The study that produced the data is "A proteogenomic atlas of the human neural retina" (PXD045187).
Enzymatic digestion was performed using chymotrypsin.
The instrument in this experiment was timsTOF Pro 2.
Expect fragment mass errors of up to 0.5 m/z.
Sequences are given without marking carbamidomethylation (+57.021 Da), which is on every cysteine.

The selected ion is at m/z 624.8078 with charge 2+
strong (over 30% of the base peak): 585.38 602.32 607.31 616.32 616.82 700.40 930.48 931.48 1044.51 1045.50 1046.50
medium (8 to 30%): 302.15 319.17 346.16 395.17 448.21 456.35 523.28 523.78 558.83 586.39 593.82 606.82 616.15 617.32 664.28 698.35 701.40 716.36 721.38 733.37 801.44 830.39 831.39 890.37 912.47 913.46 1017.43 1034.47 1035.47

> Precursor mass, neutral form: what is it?
1247.601 Da, obtained as 2 × (m/z − 1.00728).

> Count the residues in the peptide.
The peptide has 10 residues.

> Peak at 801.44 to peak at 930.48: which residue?
The peaks are 129.04 apart, matching glutamate (E) with residue mass 129.04.

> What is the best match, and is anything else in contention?
TLKLEDTENW
Confidence in the match: almost certain, 99%

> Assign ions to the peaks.
  930.48 b8
  1044.51 b9
  931.48 b8 isotope
  585.38 b5
  700.40 b6
  912.47 b8-H2O
  801.44 b7
  586.39 b5 isotope
  456.35 b4
  302.15 y2-NH3
  1017.43 y8-NH3
  1034.47 y8
  319.17 y2
  664.28 y5
  448.21 y3

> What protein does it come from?
Heat shock 70 kDa protein 4 (HSPA4, P34932), residues 649 to 658.